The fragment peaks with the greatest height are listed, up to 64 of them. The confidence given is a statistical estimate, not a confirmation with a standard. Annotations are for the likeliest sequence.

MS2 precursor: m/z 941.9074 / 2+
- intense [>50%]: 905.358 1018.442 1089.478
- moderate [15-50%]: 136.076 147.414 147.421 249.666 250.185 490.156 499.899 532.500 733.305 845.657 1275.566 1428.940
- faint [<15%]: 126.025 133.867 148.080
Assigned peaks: y7 (733.305), y9 (905.358), y10 (1018.442), y11 (1089.478), y12 (1275.566), immonium Y (136.076)
Rank 1: LYSDEWALGDDEAEGGR (highly likely)
Modifications: none | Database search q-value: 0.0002 | Measured neutral mass: 1881.800 Da

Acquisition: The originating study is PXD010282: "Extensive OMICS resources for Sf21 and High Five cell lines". Organisms in this study: Spodoptera frugiperda and Trichoplusia ni. Conditions of this sample: strain: High Five; material: cells; extract: tryptic peptides, high pH reversed-phase prefractionated; method: MaxQuant Andromeda peak list, HCD FTMS. The enzyme used for digestion was trypsin. Where isotope peaks gave a fragment's charge, it was converted to its singly charged m/z.